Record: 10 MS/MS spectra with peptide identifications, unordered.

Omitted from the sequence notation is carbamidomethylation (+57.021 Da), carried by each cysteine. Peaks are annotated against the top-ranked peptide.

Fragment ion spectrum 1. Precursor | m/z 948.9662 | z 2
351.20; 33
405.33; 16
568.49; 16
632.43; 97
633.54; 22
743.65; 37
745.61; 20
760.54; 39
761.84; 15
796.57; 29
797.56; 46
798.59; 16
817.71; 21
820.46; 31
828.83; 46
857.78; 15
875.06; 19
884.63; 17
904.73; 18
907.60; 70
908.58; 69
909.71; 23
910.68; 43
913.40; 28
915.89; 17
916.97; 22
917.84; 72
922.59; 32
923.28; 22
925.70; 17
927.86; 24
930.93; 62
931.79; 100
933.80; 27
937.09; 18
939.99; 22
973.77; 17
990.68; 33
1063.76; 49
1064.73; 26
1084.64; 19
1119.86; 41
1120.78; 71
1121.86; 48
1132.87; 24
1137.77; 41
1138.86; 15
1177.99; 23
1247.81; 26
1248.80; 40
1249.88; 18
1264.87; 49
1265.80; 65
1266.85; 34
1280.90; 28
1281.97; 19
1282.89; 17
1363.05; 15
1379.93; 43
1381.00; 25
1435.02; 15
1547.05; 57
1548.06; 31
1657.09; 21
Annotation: 351.20 (y3), 632.43 (y6), 760.54 (y7), 907.60 (y8), 1063.76 (y10), 1177.99 (y11), 1264.87 (y12), 1379.93 (y13), 828.83 (y15^2), 405.33 (b3), 990.68 (b9), 1137.77 (b10), 1265.80 (b11), 1547.05 (b14), 817.71 (b7-NH3), 973.77 (b9-NH3), 1247.81 (b11-H2O or y12-NH3), 939.99 (p-H2O^2), 1064.73 (y10 iso1), 1138.86 (b10 iso1), 1266.85 (b11 iso1), 1381.00 (y13 iso1), 1548.06 (b14 iso1)
ID: IQYLDSNGVM(ox)QPAIGM(ox)K (confidence 99%)

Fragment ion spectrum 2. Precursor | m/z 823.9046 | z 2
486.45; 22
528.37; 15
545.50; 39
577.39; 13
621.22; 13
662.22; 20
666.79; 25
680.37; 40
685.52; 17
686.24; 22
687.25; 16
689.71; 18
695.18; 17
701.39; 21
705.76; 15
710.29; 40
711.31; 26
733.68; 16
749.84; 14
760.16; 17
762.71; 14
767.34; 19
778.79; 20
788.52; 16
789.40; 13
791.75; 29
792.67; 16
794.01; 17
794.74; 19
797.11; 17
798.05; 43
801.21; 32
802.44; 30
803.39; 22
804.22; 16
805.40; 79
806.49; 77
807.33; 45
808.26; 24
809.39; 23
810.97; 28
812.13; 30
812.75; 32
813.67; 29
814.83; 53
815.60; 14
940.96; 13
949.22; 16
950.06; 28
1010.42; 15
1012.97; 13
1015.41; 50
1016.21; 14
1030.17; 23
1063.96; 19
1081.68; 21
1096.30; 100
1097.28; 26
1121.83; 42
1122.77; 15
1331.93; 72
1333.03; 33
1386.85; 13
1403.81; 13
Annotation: 486.45 (y5), 1121.83 (y10), 1331.93 (y12), 666.79 (y12^2), 710.29 (y13^2), 767.34 (y14^2), 689.71 (b6), 1403.81 (b13), 1386.85 (b13-NH3), 814.83 (p-H2O^2), 1122.77 (y10 iso1), 1333.03 (y12 iso1)
ID: NNSPIYETELGNAPK (confidence 99%)
Protein's organism: Selaginella moellendorffii

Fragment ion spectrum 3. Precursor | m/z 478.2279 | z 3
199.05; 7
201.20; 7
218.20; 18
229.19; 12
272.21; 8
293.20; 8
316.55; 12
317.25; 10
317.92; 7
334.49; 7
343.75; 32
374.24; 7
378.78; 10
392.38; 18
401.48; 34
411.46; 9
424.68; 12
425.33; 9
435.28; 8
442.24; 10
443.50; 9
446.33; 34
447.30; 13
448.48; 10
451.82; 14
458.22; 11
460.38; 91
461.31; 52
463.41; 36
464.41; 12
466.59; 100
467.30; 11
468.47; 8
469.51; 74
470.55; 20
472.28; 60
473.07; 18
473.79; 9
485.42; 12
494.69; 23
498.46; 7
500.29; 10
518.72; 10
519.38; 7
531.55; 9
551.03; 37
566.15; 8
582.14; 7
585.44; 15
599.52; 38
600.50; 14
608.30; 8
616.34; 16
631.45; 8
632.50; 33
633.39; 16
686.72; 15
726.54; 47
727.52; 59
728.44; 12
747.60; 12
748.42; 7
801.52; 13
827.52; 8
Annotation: 218.20 (y2), 446.33 (y4), 632.50 (y5), 747.60 (y6), 374.24 (y6^2), 272.21 (b2), 585.44 (b5), 293.20 (b5^2), 343.75 (b6^2), 801.52 (b7), 401.48 (b7^2), 494.69 (b8^2), 551.03 (b9^2), 608.30 (b10^2), 201.20 (y2-NH3), 599.52 (b10-H2O^2), 472.28 (p-H2O^3), 447.30 (y4 iso1), 633.39 (y5 iso1), 748.42 (y6 iso1)
ID: RDPTDTDWLDAK (confidence 99%)

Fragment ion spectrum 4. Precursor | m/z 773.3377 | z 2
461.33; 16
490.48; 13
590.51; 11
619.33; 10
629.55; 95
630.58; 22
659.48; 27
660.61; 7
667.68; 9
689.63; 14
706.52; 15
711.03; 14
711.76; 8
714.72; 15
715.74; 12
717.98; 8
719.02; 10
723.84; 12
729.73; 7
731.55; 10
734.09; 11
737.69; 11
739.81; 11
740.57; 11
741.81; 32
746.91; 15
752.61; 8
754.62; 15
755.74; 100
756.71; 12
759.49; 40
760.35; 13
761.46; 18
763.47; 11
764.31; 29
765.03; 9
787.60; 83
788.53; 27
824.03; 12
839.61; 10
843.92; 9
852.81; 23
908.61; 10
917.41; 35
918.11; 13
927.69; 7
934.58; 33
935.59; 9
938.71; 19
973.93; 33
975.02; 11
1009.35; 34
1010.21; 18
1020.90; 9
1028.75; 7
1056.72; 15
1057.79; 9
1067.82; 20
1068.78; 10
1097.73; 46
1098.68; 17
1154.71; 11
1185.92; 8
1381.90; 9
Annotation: 490.48 (y3), 619.33 (y4), 787.60 (y6), 934.58 (y7), 1097.73 (y8), 659.48 (y10^2), 759.49 (b6), 927.69 (b8), 1056.72 (b9), 1028.75 (a9), 760.35 (b6 iso1), 788.53 (y6 iso1), 935.59 (y7 iso1), 1057.79 (b9 iso1), 1098.68 (y8 iso1)
ID: DLGYYM(ox)PAEWER (confidence 99%)
Protein's organism: Selaginella moellendorffii

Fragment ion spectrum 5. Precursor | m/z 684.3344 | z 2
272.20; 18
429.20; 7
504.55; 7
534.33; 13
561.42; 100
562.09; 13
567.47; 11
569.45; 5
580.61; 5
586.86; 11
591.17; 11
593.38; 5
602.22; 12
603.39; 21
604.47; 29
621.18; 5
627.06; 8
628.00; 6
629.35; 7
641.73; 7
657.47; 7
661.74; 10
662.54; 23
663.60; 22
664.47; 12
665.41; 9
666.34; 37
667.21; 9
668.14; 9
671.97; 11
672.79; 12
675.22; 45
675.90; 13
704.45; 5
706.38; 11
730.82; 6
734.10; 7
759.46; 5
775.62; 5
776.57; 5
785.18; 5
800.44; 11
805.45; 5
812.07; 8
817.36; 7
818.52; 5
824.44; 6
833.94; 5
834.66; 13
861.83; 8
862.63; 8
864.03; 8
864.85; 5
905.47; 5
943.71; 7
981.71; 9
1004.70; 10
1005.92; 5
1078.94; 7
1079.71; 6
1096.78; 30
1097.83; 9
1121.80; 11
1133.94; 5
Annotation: 272.20 (y2), 534.33 (y4), 662.54 (y5), 775.62 (y6), 1004.70 (y8), 567.47 (y9^2), 593.38 (b5), 706.38 (b6), 834.66 (b7), 981.71 (b8), 1096.78 (b9), 675.22 (p-H2O^2), 1097.83 (b9 iso1)
ID: AYEQTLQFDPR (confidence 99%)
Protein's organism: Selaginella moellendorffii

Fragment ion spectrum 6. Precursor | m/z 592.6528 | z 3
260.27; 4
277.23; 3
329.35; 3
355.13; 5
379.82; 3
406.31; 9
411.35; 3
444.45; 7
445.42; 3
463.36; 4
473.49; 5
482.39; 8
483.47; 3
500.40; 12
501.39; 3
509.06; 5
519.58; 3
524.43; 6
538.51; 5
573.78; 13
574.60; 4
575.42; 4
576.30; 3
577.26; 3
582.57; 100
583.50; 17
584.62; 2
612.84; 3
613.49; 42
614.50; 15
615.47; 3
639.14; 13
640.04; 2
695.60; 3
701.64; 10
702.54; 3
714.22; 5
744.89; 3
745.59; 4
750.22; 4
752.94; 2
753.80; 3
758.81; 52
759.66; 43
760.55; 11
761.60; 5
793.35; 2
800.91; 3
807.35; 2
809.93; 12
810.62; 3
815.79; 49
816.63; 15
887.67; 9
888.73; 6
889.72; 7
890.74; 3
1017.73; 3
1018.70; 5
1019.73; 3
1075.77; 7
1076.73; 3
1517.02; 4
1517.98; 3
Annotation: 260.27 (y2), 473.49 (y4), 701.64 (y6), 758.81 (y7), 887.67 (y8), 444.45 (y8^2), 509.06 (y9^2), 582.57 (y10^2), 639.14 (y11^2), 695.60 (y12^2), 809.93 (y14^2), 500.40 (b5), 613.49 (b6), 889.72 (b8), 1018.70 (b9), 1075.77 (b10), 538.51 (b10^2), 1517.02 (b14), 815.79 (b15^2), 482.39 (b5-H2O), 573.78 (y10-H2O^2 or y10-NH3^2), 483.47 (b5-H2O iso1), 501.39 (b5 iso1), 614.50 (b6 iso1), 702.54 (y6 iso1), 888.73 (y8 iso1), 890.74 (b8 iso1), 1019.73 (b9 iso1), 1076.73 (b10 iso1), 1517.98 (b14 iso1)
ID: ASLDLIFEEGLDNVIK (confidence 99%)

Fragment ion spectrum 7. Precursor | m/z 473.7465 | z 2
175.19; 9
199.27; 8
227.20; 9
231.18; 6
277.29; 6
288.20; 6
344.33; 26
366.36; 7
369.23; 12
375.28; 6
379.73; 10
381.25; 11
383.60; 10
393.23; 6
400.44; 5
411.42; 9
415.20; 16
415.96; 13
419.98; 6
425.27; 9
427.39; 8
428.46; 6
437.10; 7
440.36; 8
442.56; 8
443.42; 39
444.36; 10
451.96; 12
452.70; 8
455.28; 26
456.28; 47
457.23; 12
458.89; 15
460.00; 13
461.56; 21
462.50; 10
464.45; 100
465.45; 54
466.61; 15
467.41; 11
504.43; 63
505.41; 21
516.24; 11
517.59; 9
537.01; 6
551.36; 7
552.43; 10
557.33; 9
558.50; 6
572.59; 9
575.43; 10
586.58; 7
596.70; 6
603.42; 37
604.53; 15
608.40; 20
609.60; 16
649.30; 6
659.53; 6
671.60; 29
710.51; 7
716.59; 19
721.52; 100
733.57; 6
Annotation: 175.19 (y1), 288.20 (y2), 375.28 (y3), 504.43 (y4), 603.42 (y5), 716.59 (y6), 231.18 (b2), 344.33 (b3), 443.42 (b4), 572.59 (b5), 659.53 (b6), 586.58 (y5-NH3), 425.27 (b4-H2O), 464.45 (p-H2O^2), 444.36 (b4 iso1), 505.41 (y4 iso1), 604.53 (y5 iso1)
ID: DDLVESLR (confidence 99%)

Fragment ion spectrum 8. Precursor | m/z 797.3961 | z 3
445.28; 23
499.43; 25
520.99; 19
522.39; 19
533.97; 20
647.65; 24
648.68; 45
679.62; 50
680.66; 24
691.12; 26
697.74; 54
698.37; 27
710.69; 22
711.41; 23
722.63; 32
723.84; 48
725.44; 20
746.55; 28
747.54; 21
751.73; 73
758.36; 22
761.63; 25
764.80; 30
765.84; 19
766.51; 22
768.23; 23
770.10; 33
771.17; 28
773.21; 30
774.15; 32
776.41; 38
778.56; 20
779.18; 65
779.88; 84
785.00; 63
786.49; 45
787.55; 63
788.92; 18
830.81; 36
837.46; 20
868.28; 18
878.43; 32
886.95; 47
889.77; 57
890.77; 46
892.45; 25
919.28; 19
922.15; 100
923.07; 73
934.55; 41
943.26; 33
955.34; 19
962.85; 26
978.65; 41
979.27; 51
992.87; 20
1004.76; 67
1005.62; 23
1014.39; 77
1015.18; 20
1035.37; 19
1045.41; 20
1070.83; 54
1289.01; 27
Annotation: 679.62 (y7), 889.77 (y9), 1004.76 (y10), 922.15 (y17^2), 1014.39 (y19^2), 1070.83 (y20^2), 751.73 (b13^2), 978.65 (y18^2 or b9-H2O), 680.66 (y7 iso1), 1005.62 (y10 iso1)
ID: YSLALADDFKYVDPIDGSVSSK (confidence 90%)

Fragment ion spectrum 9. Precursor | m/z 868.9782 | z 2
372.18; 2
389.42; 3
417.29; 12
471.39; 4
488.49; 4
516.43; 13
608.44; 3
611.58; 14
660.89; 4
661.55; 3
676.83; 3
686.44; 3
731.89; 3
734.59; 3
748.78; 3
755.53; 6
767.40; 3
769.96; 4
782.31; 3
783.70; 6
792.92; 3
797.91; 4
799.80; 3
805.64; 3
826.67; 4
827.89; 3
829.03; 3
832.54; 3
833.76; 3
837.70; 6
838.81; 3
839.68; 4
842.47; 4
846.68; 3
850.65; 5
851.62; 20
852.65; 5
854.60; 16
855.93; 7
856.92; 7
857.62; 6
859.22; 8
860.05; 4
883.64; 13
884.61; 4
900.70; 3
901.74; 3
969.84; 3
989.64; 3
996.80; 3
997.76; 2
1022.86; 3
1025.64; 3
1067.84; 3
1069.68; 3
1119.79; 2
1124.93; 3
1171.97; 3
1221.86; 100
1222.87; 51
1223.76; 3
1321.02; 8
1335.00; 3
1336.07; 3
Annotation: 608.44 (y5), 755.53 (y6), 883.64 (y8), 996.80 (y9), 1221.86 (y11), 611.58 (y11^2), 1321.02 (y12), 417.29 (b4), 516.43 (b5), 854.60 (b8), 837.70 (b8-NH3), 389.42 (a4), 488.49 (a5), 838.81 (b8-NH3 iso1), 884.61 (y8 iso1), 997.76 (y9 iso1), 1222.87 (y11 iso1)
ID: VVAFVPQLGAFQSAFR (confidence 99%)

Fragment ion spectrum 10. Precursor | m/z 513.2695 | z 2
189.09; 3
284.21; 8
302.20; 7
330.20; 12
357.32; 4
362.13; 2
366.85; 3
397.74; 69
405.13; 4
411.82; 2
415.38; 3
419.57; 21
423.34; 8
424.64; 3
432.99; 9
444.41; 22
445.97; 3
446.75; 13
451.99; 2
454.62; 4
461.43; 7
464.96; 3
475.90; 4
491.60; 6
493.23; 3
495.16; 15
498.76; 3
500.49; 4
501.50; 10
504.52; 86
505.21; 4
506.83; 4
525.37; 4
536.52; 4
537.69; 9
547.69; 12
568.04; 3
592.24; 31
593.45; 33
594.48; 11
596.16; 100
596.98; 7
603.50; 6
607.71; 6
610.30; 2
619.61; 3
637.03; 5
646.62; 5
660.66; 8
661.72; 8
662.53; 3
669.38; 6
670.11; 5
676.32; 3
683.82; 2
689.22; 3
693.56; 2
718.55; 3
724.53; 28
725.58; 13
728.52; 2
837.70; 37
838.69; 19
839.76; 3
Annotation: 423.34 (y3), 536.52 (y4), 593.45 (y5), 724.53 (y6), 837.70 (y7), 419.57 (y7^2), 189.09 (b2), 302.20 (b3), 603.50 (b6), 284.21 (b3-H2O), 415.38 (b4-H2O), 504.52 (p-H2O^2), 594.48 (y5 iso1), 725.58 (y6 iso1), 838.69 (y7 iso1)
ID: STLMGIFEK (confidence 95%)

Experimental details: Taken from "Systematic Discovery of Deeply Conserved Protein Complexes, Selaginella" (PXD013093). Sample source (organism): Selaginella moellendorffii. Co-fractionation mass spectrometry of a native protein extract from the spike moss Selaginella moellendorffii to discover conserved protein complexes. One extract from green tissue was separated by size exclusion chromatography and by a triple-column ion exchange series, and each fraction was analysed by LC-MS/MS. Protease: trypsin. The instrument used was Orbitrap Fusion Lumos. Fragment m/z values are accurate only to about 0.5.